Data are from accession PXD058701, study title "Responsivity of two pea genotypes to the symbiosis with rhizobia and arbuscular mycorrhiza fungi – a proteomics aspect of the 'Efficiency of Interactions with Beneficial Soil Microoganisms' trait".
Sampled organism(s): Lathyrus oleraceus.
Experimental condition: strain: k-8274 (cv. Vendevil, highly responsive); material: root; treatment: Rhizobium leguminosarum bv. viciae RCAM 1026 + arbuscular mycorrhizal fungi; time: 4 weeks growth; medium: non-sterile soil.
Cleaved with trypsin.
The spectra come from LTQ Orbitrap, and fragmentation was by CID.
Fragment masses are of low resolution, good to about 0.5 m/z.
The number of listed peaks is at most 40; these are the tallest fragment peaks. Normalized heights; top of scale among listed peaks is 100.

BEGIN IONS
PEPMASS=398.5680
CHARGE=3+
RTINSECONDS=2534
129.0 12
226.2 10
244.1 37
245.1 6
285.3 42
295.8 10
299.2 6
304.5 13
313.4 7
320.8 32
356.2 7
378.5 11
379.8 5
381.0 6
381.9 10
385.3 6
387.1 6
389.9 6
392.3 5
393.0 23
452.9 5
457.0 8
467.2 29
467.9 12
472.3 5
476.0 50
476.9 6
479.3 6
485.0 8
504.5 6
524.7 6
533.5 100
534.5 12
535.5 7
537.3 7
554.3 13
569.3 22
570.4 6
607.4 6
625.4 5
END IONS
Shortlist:
* KPAEKAPVEPK [99%]
Formula: C54H92N14O16; Calculated mass: 1192.6816 Da; Bond coverage: 6 of 10; Precursor neutral mass: 1192.682 Da; Order not fixed by the main ion series: A3-K5, V8-E9, P10-K11
Ion assignments:
533.5	y10^2
476.0	b9^2
285.3	y5^2
244.1	y2
320.8	y6^2
569.3	y5
554.3	b5
129.0	y1-H2O
226.2	b2
485.0	y9^2
313.4	b6^2
607.4	b6-H2O
570.4	y5 isotope
625.4	b6
472.3	y4